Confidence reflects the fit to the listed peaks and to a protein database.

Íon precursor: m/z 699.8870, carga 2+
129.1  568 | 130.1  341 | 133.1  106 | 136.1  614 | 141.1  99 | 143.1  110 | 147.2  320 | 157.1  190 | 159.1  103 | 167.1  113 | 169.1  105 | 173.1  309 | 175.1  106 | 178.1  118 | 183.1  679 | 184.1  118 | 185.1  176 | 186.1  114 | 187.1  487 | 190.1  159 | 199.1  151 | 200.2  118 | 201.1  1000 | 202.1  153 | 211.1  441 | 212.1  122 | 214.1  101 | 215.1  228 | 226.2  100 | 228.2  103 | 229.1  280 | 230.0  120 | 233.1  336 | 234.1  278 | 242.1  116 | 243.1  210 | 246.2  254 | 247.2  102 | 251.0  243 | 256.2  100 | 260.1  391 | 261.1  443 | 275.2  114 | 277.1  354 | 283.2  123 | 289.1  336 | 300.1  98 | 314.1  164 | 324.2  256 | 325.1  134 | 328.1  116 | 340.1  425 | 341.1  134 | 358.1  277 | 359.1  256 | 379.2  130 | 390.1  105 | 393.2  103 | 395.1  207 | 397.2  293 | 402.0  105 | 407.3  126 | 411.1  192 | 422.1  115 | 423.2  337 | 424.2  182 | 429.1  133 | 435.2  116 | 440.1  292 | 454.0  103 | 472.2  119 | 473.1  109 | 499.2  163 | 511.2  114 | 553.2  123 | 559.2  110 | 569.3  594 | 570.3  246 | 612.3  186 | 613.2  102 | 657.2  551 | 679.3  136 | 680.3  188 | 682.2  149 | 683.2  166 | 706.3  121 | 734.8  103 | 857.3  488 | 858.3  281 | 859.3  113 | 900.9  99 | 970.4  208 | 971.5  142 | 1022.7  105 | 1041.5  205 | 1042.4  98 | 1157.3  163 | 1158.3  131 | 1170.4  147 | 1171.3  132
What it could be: {"EVEAIC[Carbamidomethyl]QPIIVK": "99%"}
Mods: carbamidomethylation on C6
Elemental formula: C62H107N15O19S
Precursor mass error: +0.4 ppm
Matched intensity: 30%
Measured neutral mass: 1397.759 Da
Interpreted peaks:
129.1  y1-H2O
147.2  y1
201.1  a2
211.1  b2-H2O
228.2  y2-H2O
229.1  b2
246.2  y2
340.1  b3-H2O
358.1  b3
411.1  b4-H2O
429.1  b4
472.2  y4
569.3  y5
570.3  y5 isotope
857.3  y7
858.3  y7 isotope
970.4  y8
971.5  y8 isotope
1041.5  y9
1042.4  y9 isotope

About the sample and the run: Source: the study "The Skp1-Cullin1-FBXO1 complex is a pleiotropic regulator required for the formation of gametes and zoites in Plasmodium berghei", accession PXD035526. Sample: Plasmodium berghei anka. Sample details: strain: ANKA; extract: anti-HA co-immunoprecipitation. MS2 resolution: low (0.5 m/z tolerance).